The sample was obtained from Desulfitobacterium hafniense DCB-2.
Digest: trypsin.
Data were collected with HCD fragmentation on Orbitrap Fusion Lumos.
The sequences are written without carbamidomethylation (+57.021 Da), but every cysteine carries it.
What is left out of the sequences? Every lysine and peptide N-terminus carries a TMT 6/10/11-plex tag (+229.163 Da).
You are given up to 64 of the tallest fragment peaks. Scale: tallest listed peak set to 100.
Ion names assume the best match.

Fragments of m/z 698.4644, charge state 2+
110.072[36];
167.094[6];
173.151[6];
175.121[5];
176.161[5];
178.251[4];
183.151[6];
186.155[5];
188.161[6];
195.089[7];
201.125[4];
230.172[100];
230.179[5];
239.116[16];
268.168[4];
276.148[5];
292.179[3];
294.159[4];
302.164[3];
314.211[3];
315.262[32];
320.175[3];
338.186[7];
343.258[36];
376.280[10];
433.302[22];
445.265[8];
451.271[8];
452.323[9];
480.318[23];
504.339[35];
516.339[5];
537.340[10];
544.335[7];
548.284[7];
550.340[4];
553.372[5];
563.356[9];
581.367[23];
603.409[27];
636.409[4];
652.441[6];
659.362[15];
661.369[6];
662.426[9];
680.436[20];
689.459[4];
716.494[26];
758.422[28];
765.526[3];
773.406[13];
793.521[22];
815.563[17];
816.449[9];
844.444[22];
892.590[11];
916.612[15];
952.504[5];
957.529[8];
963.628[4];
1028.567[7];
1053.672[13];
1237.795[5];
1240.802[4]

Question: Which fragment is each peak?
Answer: 376.280 is y1 +K | 433.302 is y2 +G | 504.339 is y3 +A | 603.409 is y4 +V | 716.494 is y5 +L | 815.563 is y6 +V | 916.612 is y7 +T | 1053.672 is y8 +H | 343.258 is b1 +I | 480.318 is b2 +H | 581.367 is b3 +T | 680.436 is b4 +V | 793.521 is b5 +L | 892.590 is b6 +V | 963.628 is b7 +A | 563.356 is b3-H2O | 662.426 is b4-H2O | 315.262 is a1 | 452.323 is a2 | 553.372 is a3 | 652.441 is a4 | 765.526 is a5 | 689.459 is precursor-H2O++ | 201.125 is TV internal | 239.116 is HT internal | 314.211 is TVL internal | 320.175 is HTV-H2O internal | 338.186 is HTV internal | 451.271 is HTVL internal | 110.072 is imm(H) | 230.172 is cleaved tag

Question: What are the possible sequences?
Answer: IHTVLVAGK (prob. 99%)

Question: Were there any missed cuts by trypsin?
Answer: No missed sites.

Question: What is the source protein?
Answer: Uncharacterized protein (Dhaf_3280, B8G2E8), residues 314 to 322.